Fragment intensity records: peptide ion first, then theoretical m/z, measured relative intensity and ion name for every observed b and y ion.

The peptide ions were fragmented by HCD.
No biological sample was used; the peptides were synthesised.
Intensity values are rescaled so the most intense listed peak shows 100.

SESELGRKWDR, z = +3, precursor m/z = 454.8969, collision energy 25
175.119	3	y1
217.082	13	b2
409.225	3	y6 2+
465.767	7	y7 2+
530.288	7	y8 2+
573.804	100	y9 2+
638.326	9	y10 2+

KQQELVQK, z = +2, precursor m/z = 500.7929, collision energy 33
147.113	100	y1
257.161	32	b2
275.171	22	y2
627.346	24	b5
726.414	56	b6
872.484	41	y7

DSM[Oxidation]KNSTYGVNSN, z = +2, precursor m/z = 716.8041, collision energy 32
133.061	49	y1
203.066	52	b2
220.093	100	y2
334.136	67	y3
350.102	19	b3
390.663	2	b7 2+
433.204	4	y4
478.197	12	b4
490.226	16	y5
500.706	12	b9 2+
550.240	7	b10 2+
592.240	26	b5
607.261	3	b11 2+
650.777	9	b12 2+
653.289	12	y6
679.272	16	b6
754.337	2	y7
780.319	17	b7
943.383	15	b8
955.412	2	y9
1000.404	31	b9
1099.472	18	b10
1213.515	12	b11

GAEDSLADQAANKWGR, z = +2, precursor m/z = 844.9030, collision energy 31
129.066	10	b2
175.119	9	y1
232.140	31	y2
258.108	7	b3
373.135	14	b4
418.220	38	y3
460.167	17	b5
465.749	6	y8 2+
523.262	5	y9 2+
546.315	15	y4
558.781	17	y10 2+
573.251	14	b6
615.323	14	y11 2+
644.289	10	b7
658.839	35	y12 2+
660.358	22	y5
716.352	17	y13 2+
731.395	34	y6
759.316	8	b8
780.874	17	y14 2+
802.432	40	y7
816.392	1	y15 2+
887.374	4	b9
930.490	56	y8
958.411	4	b10
1045.517	77	y9
1116.554	100	y10
1229.639	21	y11
1316.671	13	y12
1431.698	7	y13
1457.666	4	b14

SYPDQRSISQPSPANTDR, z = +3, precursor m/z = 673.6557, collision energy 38
175.119	44	y1
251.103	8	b2
290.146	3	y2
337.167	24	y6 2+
380.683	3	y7 2+
391.194	5	y3
429.209	3	y8 2+
505.237	17	y4
576.274	17	y5
673.326	100	y6
714.863	3	y13 2+
747.342	2	b6
760.358	22	y7
778.892	65	y14 2+
836.406	5	y15 2+
857.411	78	y8
884.932	56	y16 2+
985.470	3	y9
1034.490	3	b9
1072.502	8	y10
1162.549	8	b10
1185.586	2	y11
1272.618	5	y12